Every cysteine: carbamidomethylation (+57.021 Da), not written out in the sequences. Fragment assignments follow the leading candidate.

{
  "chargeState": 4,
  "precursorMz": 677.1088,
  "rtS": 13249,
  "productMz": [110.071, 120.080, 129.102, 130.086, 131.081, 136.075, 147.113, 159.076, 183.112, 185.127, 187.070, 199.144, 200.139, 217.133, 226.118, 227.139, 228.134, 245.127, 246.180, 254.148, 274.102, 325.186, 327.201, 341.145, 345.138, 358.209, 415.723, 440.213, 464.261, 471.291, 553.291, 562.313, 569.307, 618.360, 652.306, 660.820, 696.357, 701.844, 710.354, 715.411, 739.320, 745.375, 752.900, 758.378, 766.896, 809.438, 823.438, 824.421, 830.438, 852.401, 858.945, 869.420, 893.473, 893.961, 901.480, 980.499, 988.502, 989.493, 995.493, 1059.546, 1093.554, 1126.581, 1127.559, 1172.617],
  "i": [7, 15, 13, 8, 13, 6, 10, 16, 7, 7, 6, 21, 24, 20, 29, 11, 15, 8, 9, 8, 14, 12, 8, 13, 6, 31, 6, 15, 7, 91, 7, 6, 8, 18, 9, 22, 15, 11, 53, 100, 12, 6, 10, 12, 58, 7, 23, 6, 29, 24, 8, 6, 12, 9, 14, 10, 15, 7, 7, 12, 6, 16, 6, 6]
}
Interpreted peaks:
110.071: imm(H)
120.080: imm(F)
129.102: y1-H2O
130.086: y1-NH3
131.081: internal AS-CO
147.113: y1
159.076: internal AS
185.127: internal LA
187.070: internal AD
200.139: a2
217.133: internal PF-CO
226.118: internal PQ
228.134: b2
245.127: internal PF
246.180: y2
274.102: internal SAD
325.186: internal PQV
327.201: b3
341.145: internal PEN
345.138: internal ASAD
358.209: y6++
415.723: y7++
440.213: internal PENV
464.261: b4
471.291: y4
569.307: internal PFPQV
618.360: y5
652.306: b11-NH3++
660.820: b11++
696.357: b19+++
701.844: b12-NH3++
710.354: b12++
715.411: y6
739.320: b6
745.375: b20+++
758.378: b13-NH3++
766.896: b13++
823.438: b14++
830.438: y7
852.401: b7
893.473: b16-H2O++
893.961: b16-NH3++
901.480: y8
980.499: b8
988.502: y9
1059.546: y10
1172.617: y11
Proposed peptide: NIVHCDLKPENVLLASADPFPQVK selected as M+1 - high
Formula: C121H194N32O36S | Theoretical neutral mass: 2703.4054 Da | Backbone bonds with an ion: 18 of 23 | Neutral mass: 2704.406 Da (M+1 peak)

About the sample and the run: Material from Homo sapiens was analysed. Proteins were proteolysed with trypsin. Precursor fragmentation: HCD.